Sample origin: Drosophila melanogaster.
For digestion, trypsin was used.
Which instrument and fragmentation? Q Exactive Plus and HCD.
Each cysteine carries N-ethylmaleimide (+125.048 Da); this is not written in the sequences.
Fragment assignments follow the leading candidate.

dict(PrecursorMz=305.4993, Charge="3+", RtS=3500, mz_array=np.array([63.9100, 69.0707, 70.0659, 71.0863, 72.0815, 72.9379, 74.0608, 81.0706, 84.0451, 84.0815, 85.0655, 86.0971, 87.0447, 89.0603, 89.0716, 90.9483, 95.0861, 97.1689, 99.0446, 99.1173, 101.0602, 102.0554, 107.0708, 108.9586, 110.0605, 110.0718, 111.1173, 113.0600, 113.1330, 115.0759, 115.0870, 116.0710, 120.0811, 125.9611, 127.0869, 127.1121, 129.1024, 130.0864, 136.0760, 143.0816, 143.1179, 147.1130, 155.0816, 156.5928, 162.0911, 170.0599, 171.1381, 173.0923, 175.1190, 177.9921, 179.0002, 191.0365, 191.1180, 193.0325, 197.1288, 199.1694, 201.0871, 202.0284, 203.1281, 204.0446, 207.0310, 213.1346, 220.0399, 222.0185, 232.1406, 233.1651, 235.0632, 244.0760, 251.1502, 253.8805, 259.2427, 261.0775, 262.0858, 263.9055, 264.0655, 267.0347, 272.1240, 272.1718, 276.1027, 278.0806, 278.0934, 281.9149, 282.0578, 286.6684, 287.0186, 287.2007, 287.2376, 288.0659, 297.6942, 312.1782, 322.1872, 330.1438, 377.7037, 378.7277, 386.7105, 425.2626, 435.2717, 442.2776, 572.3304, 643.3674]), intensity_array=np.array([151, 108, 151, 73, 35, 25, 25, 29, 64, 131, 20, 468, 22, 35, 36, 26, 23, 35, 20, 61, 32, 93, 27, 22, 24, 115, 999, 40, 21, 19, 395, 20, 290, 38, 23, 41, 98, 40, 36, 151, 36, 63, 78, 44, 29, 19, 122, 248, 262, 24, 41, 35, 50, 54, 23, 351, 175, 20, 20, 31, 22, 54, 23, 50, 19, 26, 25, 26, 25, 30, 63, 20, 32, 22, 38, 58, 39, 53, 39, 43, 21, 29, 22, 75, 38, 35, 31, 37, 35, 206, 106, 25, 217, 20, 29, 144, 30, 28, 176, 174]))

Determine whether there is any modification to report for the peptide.
No modification to report.

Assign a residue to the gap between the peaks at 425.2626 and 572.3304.
Measured gap 147.0678 versus residue mass 147.0684: a match to phenylalanine (F).

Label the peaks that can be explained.
- 175.1190: y1 +R
- 312.1782: y2 +H
- 156.5928: y2(2+)
- 425.2626: y3 +L
- 213.1346: y3(2+)
- 572.3304: y4 +F
- 286.6684: y4(2+)
- 643.3674: y5 +A
- 322.1872: y5(2+)
- 386.7105: y6(2+) +E
- 143.0816: b2 +AA
- 272.1240: b3 +E
- 377.7037: y6-H2O(2+)
- 115.0870: a2
- 84.0451: imm(E-H2O)
- 86.0971: imm(L/I)
- 102.0554: imm(E)
- 110.0718: imm(H)
- 120.0811: imm(F)

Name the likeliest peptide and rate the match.
AAEAFLHR (confident, 99%)

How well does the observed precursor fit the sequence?
Since the calculated m/z is 305.4996, the error works out to -1.0 ppm.

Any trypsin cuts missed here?
Missed sites: 0.

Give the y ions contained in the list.
y1, y2, y3, y4, y5 and y6.